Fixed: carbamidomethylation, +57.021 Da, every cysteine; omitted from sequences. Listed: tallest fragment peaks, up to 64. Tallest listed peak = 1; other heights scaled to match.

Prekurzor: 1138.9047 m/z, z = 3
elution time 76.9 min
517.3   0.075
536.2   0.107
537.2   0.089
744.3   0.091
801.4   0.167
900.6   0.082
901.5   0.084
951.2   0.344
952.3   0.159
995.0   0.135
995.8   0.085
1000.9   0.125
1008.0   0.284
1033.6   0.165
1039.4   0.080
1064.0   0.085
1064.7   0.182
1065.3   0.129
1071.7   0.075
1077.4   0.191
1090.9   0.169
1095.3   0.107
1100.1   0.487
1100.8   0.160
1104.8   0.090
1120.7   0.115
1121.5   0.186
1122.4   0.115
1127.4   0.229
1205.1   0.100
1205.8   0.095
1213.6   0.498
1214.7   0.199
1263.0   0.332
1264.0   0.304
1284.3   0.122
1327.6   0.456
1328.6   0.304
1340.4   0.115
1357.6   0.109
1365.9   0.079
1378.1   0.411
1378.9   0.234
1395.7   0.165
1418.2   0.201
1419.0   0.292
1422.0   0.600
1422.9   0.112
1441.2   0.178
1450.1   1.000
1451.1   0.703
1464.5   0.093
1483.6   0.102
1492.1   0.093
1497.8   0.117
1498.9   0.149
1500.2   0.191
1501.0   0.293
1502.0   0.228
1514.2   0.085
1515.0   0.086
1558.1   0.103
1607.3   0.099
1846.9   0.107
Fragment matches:
517.3: b5
744.3: b8-H2O or y12++
801.4: y6
900.6: y15++
951.2: y16++
1000.9: y27+++
1008.0: y17++
1039.4: y28+++
1064.0: y18++
1100.1: y19++
1213.6: y21++
1263.0: y22++
1327.6: y23++
1378.1: y24++
1450.1: y26++
1500.2: y27++
1558.1: y28++
Candidate: DANDTGSTEVQVALLTAQINHLQGHFAEHK(ac)K, probability 80%; or DANDTGSTEVQVALLTAQINHLQGHFAEHKK(ac), probability 15%
Localization is not certain.

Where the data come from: Digested with trypsin. The spectra come from LTQ Orbitrap Elite, and fragmentation was by CID. Fragment m/z values are accurate only to about 0.5.